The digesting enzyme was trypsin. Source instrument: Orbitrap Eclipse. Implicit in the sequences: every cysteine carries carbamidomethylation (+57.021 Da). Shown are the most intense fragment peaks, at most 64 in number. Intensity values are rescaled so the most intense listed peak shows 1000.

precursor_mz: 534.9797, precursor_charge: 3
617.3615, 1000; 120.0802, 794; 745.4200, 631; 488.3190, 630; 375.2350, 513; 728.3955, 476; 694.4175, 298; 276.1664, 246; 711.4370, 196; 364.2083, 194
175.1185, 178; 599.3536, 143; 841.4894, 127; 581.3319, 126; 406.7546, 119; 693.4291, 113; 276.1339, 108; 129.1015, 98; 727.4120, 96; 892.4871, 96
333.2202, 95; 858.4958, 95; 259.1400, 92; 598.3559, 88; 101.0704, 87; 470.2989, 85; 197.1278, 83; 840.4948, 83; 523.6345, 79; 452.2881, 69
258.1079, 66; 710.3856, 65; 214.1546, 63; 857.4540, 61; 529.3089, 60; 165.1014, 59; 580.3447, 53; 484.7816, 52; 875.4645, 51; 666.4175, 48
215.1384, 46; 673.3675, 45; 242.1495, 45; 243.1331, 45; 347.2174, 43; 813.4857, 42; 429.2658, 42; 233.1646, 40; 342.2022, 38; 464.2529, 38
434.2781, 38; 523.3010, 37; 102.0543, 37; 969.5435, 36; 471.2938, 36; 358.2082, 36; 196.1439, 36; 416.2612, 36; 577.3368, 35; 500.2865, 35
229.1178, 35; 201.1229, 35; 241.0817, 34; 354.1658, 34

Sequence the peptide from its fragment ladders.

The precursor sits at m/z 534.9797 with charge 3+, so the neutral mass is 1601.917 Da.

y series, C-terminal residue first, counted from water plus a proton (19.018):
y1 175.1185: +156.1007 = R
y2 276.1664: +101.0479 = T
y3 375.2350: +99.0686 = V
y4 488.3190: +113.0840 = L/I
y5 617.3615: +129.0425 = E
y6 745.4200: +128.0585 = Q
y7 892.4871: +147.0671 = F
Interval from the last y ion to the full peptide (MH+): 710.44 = a stretch that the mass alone does not identify

From the N-terminus, the b series, with one proton (1.007) as its origin:
b2 242.1495: +241.1422 = maybe L/I + Q; order not shown
b ion 598.3559: +356.2064 = a stretch that the mass alone does not identify
b ion 711.4370: +113.0811 = L/I

The steps fix <241.1422><356.2064>LFQELVTR, where a mass stands for residues that they leave open. Read L as L or I.

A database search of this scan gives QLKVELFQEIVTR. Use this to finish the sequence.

Gap 241.1422 -> QL (241.143)
Gap 356.2064 -> KVE (356.206)
Peptide mass: 1601.914 Da (calculated).

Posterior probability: 99%
Interpreted peaks:
m/z 617.3615: y(5)
m/z 120.0802: imm(F)
m/z 745.4200: y(6)
m/z 488.3190: y(4)
m/z 375.2350: y(3)
m/z 728.3955: y(6)-NH3
m/z 694.4175: b(6)-NH3
m/z 276.1664: y(2)
m/z 711.4370: b(6)
m/z 364.2083: y(6)-H2O^2
m/z 175.1185: y(1)
m/z 599.3536: y(5)-H2O
m/z 581.3319: b(5)-NH3
m/z 693.4291: b(6)-H2O
m/z 276.1339: internal FQ
m/z 727.4120: y(6)-H2O
m/z 892.4871: y(7)
m/z 259.1400: y(2)-NH3
m/z 598.3559: b(5)
m/z 101.0704: a(1)
m/z 470.2989: internal LKVE
m/z 840.4948: b(7)-H2O
m/z 452.2881: b(4)-NH3
m/z 258.1079: internal QE
m/z 214.1546: a(2)
m/z 580.3447: b(5)-H2O
m/z 484.7816: b(8)-H2O^2
m/z 875.4645: y(7)-NH3
m/z 215.1384: internal EL-CO
m/z 242.1495: b(2)
m/z 243.1331: internal EL
m/z 347.2174: b(6)-H2O^2
m/z 342.2022: internal VEL
m/z 102.0543: imm(E)
m/z 969.5435: b(8)-NH3
m/z 471.2938: y(4)-NH3
m/z 358.2082: y(3)-NH3
m/z 229.1178: internal VE
m/z 201.1229: internal VT